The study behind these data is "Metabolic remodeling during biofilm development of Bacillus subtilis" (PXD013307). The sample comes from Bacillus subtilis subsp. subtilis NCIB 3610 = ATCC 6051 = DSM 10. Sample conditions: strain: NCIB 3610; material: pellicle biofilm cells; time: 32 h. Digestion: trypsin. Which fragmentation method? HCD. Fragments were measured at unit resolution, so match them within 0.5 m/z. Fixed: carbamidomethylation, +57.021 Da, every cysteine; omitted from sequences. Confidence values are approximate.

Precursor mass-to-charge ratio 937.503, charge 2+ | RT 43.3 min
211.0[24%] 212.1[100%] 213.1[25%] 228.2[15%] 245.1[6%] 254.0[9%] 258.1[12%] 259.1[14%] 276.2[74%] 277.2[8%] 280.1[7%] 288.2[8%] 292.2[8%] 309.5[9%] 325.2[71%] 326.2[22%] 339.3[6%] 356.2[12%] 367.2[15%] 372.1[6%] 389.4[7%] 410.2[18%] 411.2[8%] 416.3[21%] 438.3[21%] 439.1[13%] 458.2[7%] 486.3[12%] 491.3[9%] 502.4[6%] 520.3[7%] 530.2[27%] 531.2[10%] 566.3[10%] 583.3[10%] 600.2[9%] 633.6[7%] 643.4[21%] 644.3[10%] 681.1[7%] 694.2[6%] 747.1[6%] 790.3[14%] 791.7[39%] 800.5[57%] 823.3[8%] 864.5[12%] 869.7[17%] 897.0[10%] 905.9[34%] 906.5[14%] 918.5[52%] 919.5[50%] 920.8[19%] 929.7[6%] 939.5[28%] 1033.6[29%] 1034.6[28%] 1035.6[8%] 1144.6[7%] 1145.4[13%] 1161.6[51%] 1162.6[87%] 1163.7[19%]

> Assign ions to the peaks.
y2 +IR at 288.2; y3 +Q at 416.3; y4 +N at 530.2; y5 +L at 643.4; y7 +QF at 918.5; y8 +D at 1033.6; y9 +Q at 1161.6; b2 +M(ox)K at 276.2; b4 +PI at 486.3; b5 +N at 600.2; y9-NH3 at 1144.6; b2-H2O at 258.1; b2-NH3 at 259.1; b3-NH3 at 356.2; b5-NH3 at 583.3; b8-NH3 at 939.5; a4 at 458.2; y4 iso1 at 531.2; y5 iso1 at 644.3

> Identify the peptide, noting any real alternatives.
M(ox)KPINIQDQFLNQIR
Est. probability: 99%